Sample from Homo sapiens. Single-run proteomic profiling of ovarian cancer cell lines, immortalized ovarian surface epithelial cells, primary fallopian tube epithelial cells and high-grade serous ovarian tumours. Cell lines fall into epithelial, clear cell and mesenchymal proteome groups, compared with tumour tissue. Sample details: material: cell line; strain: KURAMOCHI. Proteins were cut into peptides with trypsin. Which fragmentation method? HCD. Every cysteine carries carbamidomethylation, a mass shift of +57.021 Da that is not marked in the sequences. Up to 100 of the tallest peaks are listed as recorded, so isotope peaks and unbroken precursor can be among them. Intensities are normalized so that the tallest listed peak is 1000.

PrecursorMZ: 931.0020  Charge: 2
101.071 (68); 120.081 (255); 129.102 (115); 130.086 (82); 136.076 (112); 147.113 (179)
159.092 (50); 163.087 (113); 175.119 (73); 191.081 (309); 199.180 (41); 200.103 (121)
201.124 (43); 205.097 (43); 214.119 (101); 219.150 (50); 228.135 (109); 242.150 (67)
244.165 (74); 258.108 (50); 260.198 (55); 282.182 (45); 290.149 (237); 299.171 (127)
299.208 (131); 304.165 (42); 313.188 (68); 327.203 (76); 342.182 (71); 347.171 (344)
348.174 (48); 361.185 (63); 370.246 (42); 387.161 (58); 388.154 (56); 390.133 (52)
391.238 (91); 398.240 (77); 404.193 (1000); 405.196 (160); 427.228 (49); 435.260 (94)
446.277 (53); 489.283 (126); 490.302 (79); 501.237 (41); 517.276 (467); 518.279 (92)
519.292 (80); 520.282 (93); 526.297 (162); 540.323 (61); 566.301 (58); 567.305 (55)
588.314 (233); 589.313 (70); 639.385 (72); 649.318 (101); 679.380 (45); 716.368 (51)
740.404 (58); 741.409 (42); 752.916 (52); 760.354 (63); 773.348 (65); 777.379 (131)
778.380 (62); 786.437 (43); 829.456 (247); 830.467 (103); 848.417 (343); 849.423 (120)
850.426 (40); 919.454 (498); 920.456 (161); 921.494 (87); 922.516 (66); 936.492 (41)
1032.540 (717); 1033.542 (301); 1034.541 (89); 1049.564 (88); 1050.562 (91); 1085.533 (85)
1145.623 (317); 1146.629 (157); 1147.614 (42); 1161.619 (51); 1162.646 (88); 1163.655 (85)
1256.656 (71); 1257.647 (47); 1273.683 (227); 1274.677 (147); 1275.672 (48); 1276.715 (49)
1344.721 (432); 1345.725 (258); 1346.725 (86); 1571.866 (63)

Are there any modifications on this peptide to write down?
Yes (carbamylation on the N-terminus).

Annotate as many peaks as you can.
147.113  y1 +K
260.198  y2 +L
391.238  y3 +M
520.282  y4 +E
649.318  y5 +E
777.379  y6 +Q
848.417  y7 +A
919.454  y8 +A
1032.540  y9 +I
1145.623  y10 +I
1273.683  y11 +Q
1344.721  y12 +A
191.081  b1 +[Carbamyl]-F
290.149  b2 +V
347.171  b3 +G
404.193  b4 +G
517.276  b5 +I
588.314  b6 +A
716.368  b7 +Q
829.456  b8 +I
129.102  y1-H2O
130.086  y1-NH3
760.354  y6-NH3
1256.656  y11-NH3
163.087  a1
489.283  a5
200.103  int AQ
214.119  int VGG
228.135  int GGI
242.150  int QI
258.108  int QE
299.171  int GGIA
313.188  int IAQ
327.203  int VGGI
390.133  int EEM
101.071  immonium Q
120.081  immonium F
348.174  b3+i
405.196  b4+i
518.279  b5+i
589.313  b6+i
778.380  y6+i
830.467  b8+i
849.423  y7+i
850.426  y7+2i
920.456  y8+i
1033.542  y9+i
1034.541  y9+2i
1146.629  y10+i
1274.677  y11+i
1275.672  y11+2i
1345.725  y12+i
1346.725  y12+2i

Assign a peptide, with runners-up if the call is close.
[Carbamyl]-FVGGIAQIIAAQEEMLK (99%)

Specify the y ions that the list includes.
y1, y2, y3, y4, y5, y6, y7, y8, y9, y10, y11 and y12.

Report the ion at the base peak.
The identity of the m/z 404.193 peak is b4: the first 4 residues (FVGG), charge 1+.

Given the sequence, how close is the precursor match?
Error in ppm: +4.3 (calculated m/z 930.9980).

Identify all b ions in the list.
b1, b2, b3, b4, b5, b6, b7 and b8.